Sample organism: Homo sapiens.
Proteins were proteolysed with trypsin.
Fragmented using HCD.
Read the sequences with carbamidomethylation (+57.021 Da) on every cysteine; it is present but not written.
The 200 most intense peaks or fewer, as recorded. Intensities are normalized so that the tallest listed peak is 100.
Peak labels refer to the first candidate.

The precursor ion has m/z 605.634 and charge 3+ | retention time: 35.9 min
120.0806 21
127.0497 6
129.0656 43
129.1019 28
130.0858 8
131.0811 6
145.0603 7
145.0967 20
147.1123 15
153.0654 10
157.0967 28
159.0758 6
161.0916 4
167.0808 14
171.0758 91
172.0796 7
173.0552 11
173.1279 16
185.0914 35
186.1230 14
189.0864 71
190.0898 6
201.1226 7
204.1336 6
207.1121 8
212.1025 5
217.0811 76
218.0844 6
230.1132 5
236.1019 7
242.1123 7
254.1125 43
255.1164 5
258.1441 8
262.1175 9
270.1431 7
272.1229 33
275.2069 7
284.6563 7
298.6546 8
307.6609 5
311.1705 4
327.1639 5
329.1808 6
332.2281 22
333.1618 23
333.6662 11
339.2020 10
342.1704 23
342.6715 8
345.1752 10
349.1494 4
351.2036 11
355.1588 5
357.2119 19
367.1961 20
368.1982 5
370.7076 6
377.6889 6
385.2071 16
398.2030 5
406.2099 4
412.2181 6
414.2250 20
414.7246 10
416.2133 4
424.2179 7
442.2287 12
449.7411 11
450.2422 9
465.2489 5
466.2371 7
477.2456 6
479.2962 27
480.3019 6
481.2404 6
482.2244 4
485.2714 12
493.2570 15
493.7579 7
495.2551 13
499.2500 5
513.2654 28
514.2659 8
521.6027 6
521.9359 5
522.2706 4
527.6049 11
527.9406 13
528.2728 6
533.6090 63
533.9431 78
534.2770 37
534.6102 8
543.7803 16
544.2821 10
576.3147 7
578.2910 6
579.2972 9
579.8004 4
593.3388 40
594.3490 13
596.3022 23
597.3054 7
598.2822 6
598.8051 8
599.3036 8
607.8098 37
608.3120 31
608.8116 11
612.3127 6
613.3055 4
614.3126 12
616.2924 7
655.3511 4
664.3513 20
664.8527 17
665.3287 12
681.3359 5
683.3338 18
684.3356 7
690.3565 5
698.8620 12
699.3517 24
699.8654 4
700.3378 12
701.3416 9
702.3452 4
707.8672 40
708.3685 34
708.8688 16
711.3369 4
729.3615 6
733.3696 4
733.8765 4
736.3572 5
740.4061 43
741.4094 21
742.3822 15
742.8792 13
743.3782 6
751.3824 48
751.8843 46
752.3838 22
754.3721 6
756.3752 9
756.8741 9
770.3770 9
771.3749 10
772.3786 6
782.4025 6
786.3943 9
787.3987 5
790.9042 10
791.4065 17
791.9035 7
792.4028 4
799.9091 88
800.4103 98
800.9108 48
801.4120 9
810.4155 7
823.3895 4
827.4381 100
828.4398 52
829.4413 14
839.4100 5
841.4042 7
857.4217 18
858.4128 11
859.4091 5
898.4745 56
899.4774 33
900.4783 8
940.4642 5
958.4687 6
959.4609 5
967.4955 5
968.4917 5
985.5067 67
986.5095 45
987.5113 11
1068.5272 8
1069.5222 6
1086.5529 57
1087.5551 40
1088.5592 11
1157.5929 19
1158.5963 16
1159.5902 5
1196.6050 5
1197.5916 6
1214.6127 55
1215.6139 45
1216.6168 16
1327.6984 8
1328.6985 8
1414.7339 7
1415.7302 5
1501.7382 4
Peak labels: 147.1123 = y1, 275.2069 = y2, 332.2281 = y3, 479.2962 = y4, 593.3388 = y5, 740.4061 = y6, 370.7076 = y6²⁺, 827.4381 = y7, 414.2250 = y7²⁺, 898.4745 = y8, 449.7411 = y8²⁺, 985.5067 = y9, 493.2570 = y9²⁺, 1086.5529 = y10, 543.7803 = y10²⁺, 1157.5929 = y11, 579.2972 = y11²⁺, 1214.6127 = y12, 607.8098 = y12²⁺, 1327.6984 = y13, 664.3513 = y13²⁺, 1414.7339 = y14, 707.8672 = y14²⁺, 751.3824 = y15²⁺, 799.9091 = y16²⁺, 533.6090 = y16³⁺, 857.4217 = y17²⁺, 217.0811 = b2, 129.1019 = y1-H2O, 130.0858 = y1-NH3, 576.3147 = y5-NH3, 810.4155 = y7-NH3, 967.4955 = y9-H2O, 1196.6050 = y12-H2O, 1197.5916 = y12-NH3, 598.8051 = y12-H2O²⁺, 655.3511 = y13-H2O²⁺, 698.8620 = y14-H2O²⁺, 699.3517 = y14-NH3²⁺, 742.3822 = y15-H2O²⁺, 790.9042 = y16-H2O²⁺, 189.0864 = a2, 129.0656 = internal GA, 131.0811 = internal SA-CO, 157.0967 = internal PS-CO, 159.0758 = internal SA, 167.0808 = internal PS-H2O, 173.1279 = internal SL-CO, 185.0914 = internal PS, 186.1230 = internal GK, 201.1226 = internal SL, 212.1025 = internal GAT-H2O, 230.1132 = internal GAT, 254.1125 = internal PSS-H2O, 258.1441 = internal SLG, 262.1175 = internal FN, 272.1229 = internal PSS, 329.1808 = internal SLGA, 345.1752 = internal SSLG, 349.1494 = internal SFN, 385.2071 = internal PSSL, 442.2287 = internal PSSLG, 513.2654 = internal PSSLGA, 120.0806 = immonium F, 190.0898 = a2 13C, 218.0844 = b2 13C, 255.1164 = internal PSS-H2O 13C, 414.7246 = y7²⁺ 13C, 450.2422 = y8²⁺ 13C, 480.3019 = y4 13C, 493.7579 = y9²⁺ 13C, 514.2659 = internal PSSLGA 13C, 533.9431 = y16³⁺ 13C, 534.2770 = y16³⁺ 13C2, 534.6102 = y16³⁺ 13C3, 544.2821 = y10²⁺ 13C, 579.8004 = y11²⁺ 13C, 599.3036 = y12-H2O²⁺ 13C, 608.3120 = y12²⁺ 13C, 608.8116 = y12²⁺ 13C2, 664.8527 = y13²⁺ 13C, 708.3685 = y14²⁺ 13C, 708.8688 = y14²⁺ 13C2, 741.4094 = y6 13C, 742.8792 = y15-H2O²⁺ 13C, 743.3782 = y15-H2O²⁺ 13C2, 751.8843 = y15²⁺ 13C, 752.3838 = y15²⁺ 13C2, 791.4065 = y16-H2O²⁺ 13C, 791.9035 = y16-H2O²⁺ 13C2, 792.4028 = y16-H2O²⁺ 13C3, 800.4103 = y16²⁺ 13C, 800.9108 = y16²⁺ 13C2, 801.4120 = y16²⁺ 13C3, 828.4398 = y7 13C, 829.4413 = y7 13C2, 899.4774 = y8 13C, 900.4783 = y8 13C2, 968.4917 = y9-H2O 13C, 986.5095 = y9 13C, 987.5113 = y9 13C2, 1087.5551 = y10 13C, 1088.5592 = y10 13C2, 1158.5963 = y11 13C, 1159.5902 = y11 13C2, 1215.6139 = y12 13C, 1216.6168 = y12 13C2, 1328.6985 = y13 13C, 1415.7302 = y14 13C
Rank 1: TDPSSLGATSASFNFGKK - 0.99
Explained intensity: 75%
Cleavages seen: 17 of 17
From protein: Nuclear pore complex protein Nup50 (NUP50, Q9UKX7)
Protein's organism: Homo sapiens
Precursor neutral mass: 1813.880 Da